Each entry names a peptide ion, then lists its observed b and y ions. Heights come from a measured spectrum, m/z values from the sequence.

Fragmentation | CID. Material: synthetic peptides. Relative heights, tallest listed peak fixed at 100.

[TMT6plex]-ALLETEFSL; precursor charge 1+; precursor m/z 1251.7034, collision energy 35
[414.291, 13] [b2];
[527.375, 18] [b3];
[656.418, 41] [b4];
[757.466, 26] [b5];
[886.508, 95] [b6];
[1033.577, 100] [b7];
[1120.609, 69] [b8]

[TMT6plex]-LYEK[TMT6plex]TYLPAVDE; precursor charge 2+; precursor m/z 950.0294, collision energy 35
[343.254, 4] [b1];
[362.156, 1] [y3];
[506.318, 3] [b2];
[530.246, 21] [y5];
[628.868, 39] [b6²⁺];
[632.853, 1] [y9²⁺];
[635.360, 5] [b3];
[643.330, 8] [y6];
[685.410, 95] [b7²⁺];
[733.937, 6] [b8²⁺];
[769.455, 50] [b9²⁺];
[806.393, 2] [y7];
[818.989, 56] [b10²⁺];
[876.503, 100] [b11²⁺];
[907.441, 2] [y8];
[992.618, 4] [b4];
[1093.666, 5] [b5];
[1256.729, 17] [b6];
[1264.699, 5] [y9];
[1369.813, 54] [b7];
[1393.741, 2] [y10];
[1556.805, 3] [y11]

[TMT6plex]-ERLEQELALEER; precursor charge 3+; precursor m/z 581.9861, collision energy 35
[175.119, 6] [y1];
[258.161, 3] [b2²⁺];
[304.162, 27] [y2];
[314.703, 2] [b3²⁺];
[359.213, 2] [b1];
[365.708, 5] [y6²⁺];
[379.224, 10] [b4²⁺];
[433.204, 3] [y3];
[443.253, 4] [b5²⁺];
[494.259, 4] [y8²⁺];
[507.775, 23] [b6²⁺];
[515.314, 2] [b2];
[546.288, 7] [y4];
[564.317, 18] [b7²⁺];
[599.835, 32] [b8²⁺];
[617.325, 10] [y5];
[628.398, 1] [b3];
[656.377, 30] [b9²⁺];
[693.373, 4] [y11²⁺];
[720.898, 100] [b10²⁺];
[730.409, 11] [y6];
[757.441, 4] [b4];
[785.420, 48] [b11²⁺];
[859.452, 3] [y7];
[987.511, 4] [y8];
[1127.626, 1] [b7];
[1198.663, 2] [b8]

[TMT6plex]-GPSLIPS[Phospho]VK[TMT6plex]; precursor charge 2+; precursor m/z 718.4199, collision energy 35
[287.192, 5] [b1];
[376.276, 27] [y1];
[471.276, 3] [b3];
[475.344, 33] [y2];
[575.328, 2] [y8²⁺];
[584.361, 13] [b4];
[642.343, 19] [y3];
[697.445, 100] [b5];
[739.395, 19] [y4];
[852.479, 3] [y5];
[961.496, 9] [b7];
[965.563, 1] [y6];
[1052.595, 2] [y7];
[1060.564, 6] [b8];
[1149.648, 1] [y8]

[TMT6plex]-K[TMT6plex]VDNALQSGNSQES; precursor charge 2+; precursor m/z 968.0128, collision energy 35
[587.428, 15] [b1];
[614.377, 19] [b7²⁺];
[621.247, 2] [y6];
[657.893, 8] [b8²⁺];
[686.497, 15] [b2];
[708.279, 9] [y7];
[743.425, 39] [b10²⁺];
[786.941, 20] [b11²⁺];
[801.523, 78] [b3];
[836.338, 65] [y8];
[850.970, 44] [b12²⁺];
[915.566, 100] [b4];
[949.422, 19] [y9];
[986.604, 12] [b5];
[1020.459, 1] [y10];
[1099.688, 27] [b6];
[1134.502, 18] [y11];
[1227.746, 34] [b7];
[1249.529, 1] [y12];
[1314.778, 9] [b8];
[1348.598, 23] [y13];
[1371.800, 5] [b9];
[1485.843, 3] [b10];
[1572.875, 11] [b11]

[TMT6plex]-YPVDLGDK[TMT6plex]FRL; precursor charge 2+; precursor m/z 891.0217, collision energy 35
[393.234, 42] [b1];
[435.271, 1] [y3];
[482.793, 3] [y6²⁺];
[490.286, 2] [b2];
[539.335, 11] [y7²⁺];
[589.355, 5] [b3];
[596.848, 3] [y8²⁺];
[646.382, 1] [y9²⁺];
[694.909, 29] [y10²⁺];
[704.382, 100] [b4];
[747.424, 3] [b9²⁺];
[792.529, 69] [y4];
[817.466, 7] [b5];
[825.474, 31] [b10²⁺];
[874.487, 7] [b6];
[907.556, 2] [y5];
[964.578, 12] [y6];
[989.514, 53] [b7];
[1077.662, 96] [y7];
[1192.689, 6] [y8];
[1291.757, 2] [y9];
[1346.772, 1] [b8];
[1388.810, 60] [y10]

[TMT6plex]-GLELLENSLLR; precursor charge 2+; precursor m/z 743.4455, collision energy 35
[287.192, 21] [b1];
[288.203, 5] [y2];
[400.276, 28] [b2];
[401.287, 12] [y3];
[488.319, 10] [y4];
[529.318, 96] [b3];
[543.811, 45] [y9²⁺];
[602.362, 100] [y5];
[642.402, 72] [b4];
[731.405, 25] [y6];
[755.486, 56] [b5];
[844.489, 38] [y7];
[884.529, 93] [b6];
[957.573, 77] [y8];
[998.572, 18] [b7];
[1085.604, 26] [b8];
[1086.615, 46] [y9];
[1198.688, 30] [b9];
[1199.699, 30] [y10];
[1311.772, 34] [b10]

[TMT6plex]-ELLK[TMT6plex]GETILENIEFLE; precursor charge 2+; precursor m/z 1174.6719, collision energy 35
[472.297, 1] [b2];
[585.381, 2] [b3];
[671.921, 7] [b8²⁺];
[728.463, 7] [b9²⁺];
[792.984, 14] [b10²⁺];
[850.006, 48] [b11²⁺];
[906.548, 22] [b12²⁺];
[942.639, 6] [b4];
[971.069, 100] [b13²⁺];
[999.660, 2] [b5];
[1044.603, 85] [b14²⁺];
[1101.145, 43] [b15²⁺];
[1128.703, 5] [b6];
[1229.751, 3] [b7];
[1342.835, 7] [b8];
[1455.919, 5] [b9];
[1584.961, 5] [b10];
[1699.004, 2] [b11];
[1812.088, 1] [b12]

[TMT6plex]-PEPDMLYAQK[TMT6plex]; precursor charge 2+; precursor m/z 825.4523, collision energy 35
[376.276, 20] [y1];
[456.266, 60] [b2];
[504.334, 14] [y2];
[553.318, 1] [b3];
[575.371, 23] [y3];
[668.345, 83] [b4];
[738.435, 25] [y4];
[799.386, 12] [b5];
[851.519, 11] [y5];
[912.470, 18] [b6];
[982.559, 90] [y6];
[1075.533, 18] [b7];
[1097.586, 3] [y7];
[1146.570, 15] [b8];
[1194.639, 100] [y8];
[1274.629, 15] [b9];
[1323.682, 4] [y9]

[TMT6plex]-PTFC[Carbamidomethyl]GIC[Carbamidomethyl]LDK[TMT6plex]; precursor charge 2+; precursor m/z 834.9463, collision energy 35
[376.276, 71] [y1];
[428.271, 9] [b2];
[491.303, 13] [y2];
[575.339, 12] [b3];
[604.387, 15] [y3];
[621.315, 3] [y8²⁺];
[735.370, 28] [b4];
[764.417, 34] [y4];
[792.391, 26] [b5];
[877.501, 21] [y5];
[905.475, 22] [b6];
[934.523, 33] [y6];
[1065.506, 13] [b7];
[1094.554, 19] [y7];
[1178.590, 6] [b8];
[1241.622, 12] [y8];
[1293.617, 100] [b9];
[1342.670, 7] [y9]

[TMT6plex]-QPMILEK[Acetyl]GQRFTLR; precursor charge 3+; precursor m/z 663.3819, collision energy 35
[288.203, 1] [y2];
[358.229, 23] [b1];
[389.251, 2] [y3];
[439.254, 1] [y7²⁺];
[455.282, 2] [b2];
[524.307, 45] [y8²⁺];
[536.319, 7] [y4];
[584.833, 2] [b8²⁺];
[586.322, 11] [b3];
[588.828, 3] [y9²⁺];
[645.370, 5] [y10²⁺];
[648.863, 15] [b9²⁺];
[699.406, 15] [b4];
[701.912, 4] [y11²⁺];
[726.913, 4] [b10²⁺];
[767.432, 2] [y12²⁺];
[800.448, 5] [b11²⁺];
[812.490, 9] [b5];
[815.958, 100] [y13²⁺];
[820.479, 3] [y6];
[850.971, 18] [b12²⁺];
[877.500, 1] [y7];
[907.513, 23] [b13²⁺];
[941.533, 17] [b6];
[1111.638, 1] [b7];
[1168.660, 1] [b8]